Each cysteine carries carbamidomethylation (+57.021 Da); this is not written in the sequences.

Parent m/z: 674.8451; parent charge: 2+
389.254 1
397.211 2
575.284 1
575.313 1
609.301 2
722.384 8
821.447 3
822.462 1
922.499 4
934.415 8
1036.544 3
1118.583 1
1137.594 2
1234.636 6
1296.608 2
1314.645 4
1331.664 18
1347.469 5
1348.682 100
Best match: NPTNTVFDAK[hydroxyisobutyryl]R
Certainty: 0.90
Formula: C58H93N17O20; Calculated monoisotopic mass: 1347.6783 Da; Error: -1.9 ppm; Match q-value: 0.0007; From protein: Heat shock cognate 71 kDa protein (Hspa8, P63017); Residues: 62-72; Taxon: Mus musculus; Specificity: one end was not made by the enzyme
Peak labels: precursor (1348.682), y5 (722.384), y10 (1234.636), y7 (922.499), y8 (1036.544), y6 (821.447), b6-H2O (609.301), y9 (1137.594), y4 (575.313), y2 (389.254)

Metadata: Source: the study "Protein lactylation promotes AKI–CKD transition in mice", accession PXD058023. The sample was taken from Mus musculus. Sample details: material: kidney. Enzymatic digestion was performed using trypsin. The experiment used timsTOF Pro as its mass spectrometer. Note that fragments of known charge are reported as if singly charged.